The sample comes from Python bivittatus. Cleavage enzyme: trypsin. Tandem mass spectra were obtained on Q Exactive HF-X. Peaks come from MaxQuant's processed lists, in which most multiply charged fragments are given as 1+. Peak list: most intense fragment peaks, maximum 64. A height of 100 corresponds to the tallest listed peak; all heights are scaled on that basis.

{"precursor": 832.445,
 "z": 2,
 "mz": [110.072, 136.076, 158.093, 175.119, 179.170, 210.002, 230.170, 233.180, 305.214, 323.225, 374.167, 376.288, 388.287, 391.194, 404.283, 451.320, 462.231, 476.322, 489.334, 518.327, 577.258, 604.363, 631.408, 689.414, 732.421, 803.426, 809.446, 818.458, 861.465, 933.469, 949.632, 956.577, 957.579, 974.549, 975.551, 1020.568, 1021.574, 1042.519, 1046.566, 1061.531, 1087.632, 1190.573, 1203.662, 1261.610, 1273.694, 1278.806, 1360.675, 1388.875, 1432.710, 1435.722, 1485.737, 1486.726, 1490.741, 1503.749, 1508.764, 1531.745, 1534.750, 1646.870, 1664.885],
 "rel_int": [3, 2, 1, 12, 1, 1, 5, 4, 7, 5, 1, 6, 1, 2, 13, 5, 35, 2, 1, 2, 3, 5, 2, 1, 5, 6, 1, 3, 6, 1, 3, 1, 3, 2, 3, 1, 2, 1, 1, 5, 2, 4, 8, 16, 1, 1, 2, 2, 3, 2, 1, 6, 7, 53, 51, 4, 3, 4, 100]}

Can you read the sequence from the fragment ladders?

Neutral mass 1662.875 Da (precursor m/z 832.445, 2+).

Reading from the C-terminal end, the y series starts at water plus a proton (19.018):
y1 175.119: +156.101 = R
y3 391.194: +216.075 = perhaps D + T, or E + S (order unknown)
y4 462.231: +71.037 = A
y5 577.258: +115.027 = D
y7 803.426: +226.168 = a gap consistent with L/I + L/I
Gap from the last y ion to MH+: 860.46 = a gap of unknown composition

Take a proton (1.007) as the start and read the b series from the N-terminus:
b1 404.283: +403.276 = V with the terminal +304.21
b3 604.363: +200.080 = perhaps A + E (order unknown)
b4 732.421: +128.058 = Q
b5 861.465: +129.044 = E
b6 974.549: +113.084 = L/I
b7 1087.632: +113.083 = L/I
b(n) 1273.694: +186.062 = perhaps W, or A + D, or E + G (order unknown)
MH+ less water exceeds the last b ion by 372.18, corresponding to a gap consistent with W + W

Combined: (tmtpro)-V[200.080 Da]QELLDA[216.075 Da]R. These steps give only the mass of each gap. L is written for L/I.

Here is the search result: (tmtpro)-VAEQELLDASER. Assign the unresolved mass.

AE accounts for the 200.080 gap (calc. 200.080).
SE accounts for the 216.075 gap (calc. 216.075).
Its calculated mass is 1662.875 Da, and the precursor gives 1662.875.

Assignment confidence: 99%
Peak labels: 462.231 y4+ | 404.283 b1+ | 175.119 y1+ | 305.214 tag ion | 376.288 a1+ | 803.426 y7+ | 861.465 b5+ | 604.363 b3+ | 732.421 b4+ | 577.258 y5+ | 1087.632 b7+ | 974.549 b6+ | 391.194 y3+ | 158.093 y1-NH3+ | 1273.694 b9+ | 1042.519 y9-H2O+ | 374.167 y3-NH3+